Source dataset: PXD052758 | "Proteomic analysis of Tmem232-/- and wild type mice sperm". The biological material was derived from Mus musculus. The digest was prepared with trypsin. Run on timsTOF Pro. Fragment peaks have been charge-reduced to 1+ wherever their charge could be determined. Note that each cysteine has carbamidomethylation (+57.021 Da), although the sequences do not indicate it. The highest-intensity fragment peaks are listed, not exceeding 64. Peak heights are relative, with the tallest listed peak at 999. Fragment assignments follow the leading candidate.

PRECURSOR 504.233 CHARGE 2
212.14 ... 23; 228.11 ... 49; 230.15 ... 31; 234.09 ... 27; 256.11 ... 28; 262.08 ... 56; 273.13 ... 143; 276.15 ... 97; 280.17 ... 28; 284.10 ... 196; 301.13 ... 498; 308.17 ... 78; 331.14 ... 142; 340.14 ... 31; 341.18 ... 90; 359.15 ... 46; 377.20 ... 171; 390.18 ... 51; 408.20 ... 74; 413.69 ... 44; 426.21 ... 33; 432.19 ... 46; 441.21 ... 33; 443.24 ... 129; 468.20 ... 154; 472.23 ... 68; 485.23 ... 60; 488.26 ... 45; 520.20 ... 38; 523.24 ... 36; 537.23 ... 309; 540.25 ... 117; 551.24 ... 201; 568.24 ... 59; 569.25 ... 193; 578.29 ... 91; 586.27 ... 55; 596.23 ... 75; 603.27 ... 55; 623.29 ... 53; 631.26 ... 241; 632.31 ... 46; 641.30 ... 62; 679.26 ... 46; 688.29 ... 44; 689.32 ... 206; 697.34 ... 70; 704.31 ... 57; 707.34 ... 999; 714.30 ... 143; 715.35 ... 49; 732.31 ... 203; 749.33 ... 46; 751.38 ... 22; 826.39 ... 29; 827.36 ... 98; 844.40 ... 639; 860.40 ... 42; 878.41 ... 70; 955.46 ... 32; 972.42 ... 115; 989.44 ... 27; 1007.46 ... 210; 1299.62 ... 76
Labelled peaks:
- 276.15: y2
- 377.20: y3
- 537.23: y4
- 707.34: y6
- 844.40: y7
- 301.13: b2
- 631.26: b5
- 732.31: b6
- 860.40: b7
- 520.20: y4-NH3
- 632.31: y5-H2O
- 689.32: y6-H2O
- 827.36: y7-NH3
- 413.69: y7-H2O²⁺
- 340.14: b3-H2O
- 714.30: b6-H2O
- 273.13: a2
- 603.27: a5
- 704.31: a6
- 1007.46: precursor
- 230.15: int(TK)
- 234.09: int(CT-CO)
- 262.08: int(CT)
- 308.17: int(HGI)
- 331.14: int(GIC)
- 390.18: int(CTK)
- 432.19: int(GICT)
- 468.20: int(HGIC)
Sequence: YHGICTKE, very strong, 99%
PTMs: only the fixed ones
Formula: C43H66N12O14S
Explained intensity: 66%
Source protein: Serine protease inhibitor Kazal-type 11 (Spink11, Q09TK7)
Residues: 81-88
Species: Mus musculus
Residues the ladder does not order: G3-I4